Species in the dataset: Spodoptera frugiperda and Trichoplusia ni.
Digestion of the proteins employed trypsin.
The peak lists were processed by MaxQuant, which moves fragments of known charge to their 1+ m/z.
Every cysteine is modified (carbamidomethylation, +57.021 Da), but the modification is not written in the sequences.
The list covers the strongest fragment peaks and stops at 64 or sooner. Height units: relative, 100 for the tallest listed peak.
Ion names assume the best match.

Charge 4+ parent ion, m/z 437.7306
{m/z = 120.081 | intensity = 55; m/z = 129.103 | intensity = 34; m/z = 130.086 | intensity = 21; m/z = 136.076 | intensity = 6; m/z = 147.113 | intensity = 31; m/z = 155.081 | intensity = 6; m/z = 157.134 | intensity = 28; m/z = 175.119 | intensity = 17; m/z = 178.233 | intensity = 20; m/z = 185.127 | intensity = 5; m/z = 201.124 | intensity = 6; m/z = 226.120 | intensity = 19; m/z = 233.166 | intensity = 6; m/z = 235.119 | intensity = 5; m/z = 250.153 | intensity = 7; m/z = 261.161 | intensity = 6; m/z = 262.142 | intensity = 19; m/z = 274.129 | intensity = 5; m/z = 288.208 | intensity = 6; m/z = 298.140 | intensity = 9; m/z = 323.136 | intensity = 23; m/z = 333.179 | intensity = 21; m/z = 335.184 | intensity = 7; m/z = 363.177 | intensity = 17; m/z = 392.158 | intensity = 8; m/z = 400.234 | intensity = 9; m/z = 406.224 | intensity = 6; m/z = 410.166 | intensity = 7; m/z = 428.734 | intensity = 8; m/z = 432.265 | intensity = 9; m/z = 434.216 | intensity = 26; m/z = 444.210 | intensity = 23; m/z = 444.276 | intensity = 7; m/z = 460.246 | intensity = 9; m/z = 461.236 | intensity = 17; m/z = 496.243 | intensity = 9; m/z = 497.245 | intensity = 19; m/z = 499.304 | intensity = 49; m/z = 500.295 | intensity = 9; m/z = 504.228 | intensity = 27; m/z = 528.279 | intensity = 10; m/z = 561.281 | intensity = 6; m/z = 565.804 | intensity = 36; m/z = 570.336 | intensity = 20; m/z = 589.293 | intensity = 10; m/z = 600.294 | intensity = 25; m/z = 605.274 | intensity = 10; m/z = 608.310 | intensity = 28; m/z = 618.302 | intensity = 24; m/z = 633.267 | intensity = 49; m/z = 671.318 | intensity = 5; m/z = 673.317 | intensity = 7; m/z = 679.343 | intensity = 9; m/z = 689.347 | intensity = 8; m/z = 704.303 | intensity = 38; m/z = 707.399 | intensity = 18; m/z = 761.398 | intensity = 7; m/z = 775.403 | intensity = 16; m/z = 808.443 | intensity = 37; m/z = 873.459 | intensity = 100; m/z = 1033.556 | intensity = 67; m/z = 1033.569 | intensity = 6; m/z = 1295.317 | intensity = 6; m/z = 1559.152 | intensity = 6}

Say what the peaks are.
1033.556 is y9+; 499.304 is y4+; 808.443 is y7+; 565.804 is y10++; 434.216 is b5+; 600.294 is b7-H2O+; 618.302 is b7+; 570.336 is y5+; 226.120 is b3+; 707.399 is y6+; 363.177 is b4+; 175.119 is y1+; 460.246 is y8-NH3++; 335.184 is a4+; 250.153 is y4++; 561.281 is PPQTH internal

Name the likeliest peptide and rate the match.
AGPHAPSPPQTHAPQVR
Chance of being right: 99%

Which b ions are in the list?
b3, b4, b5 and b7.

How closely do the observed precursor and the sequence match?
With a calculated m/z of 437.7301, the error comes to +1.1 ppm.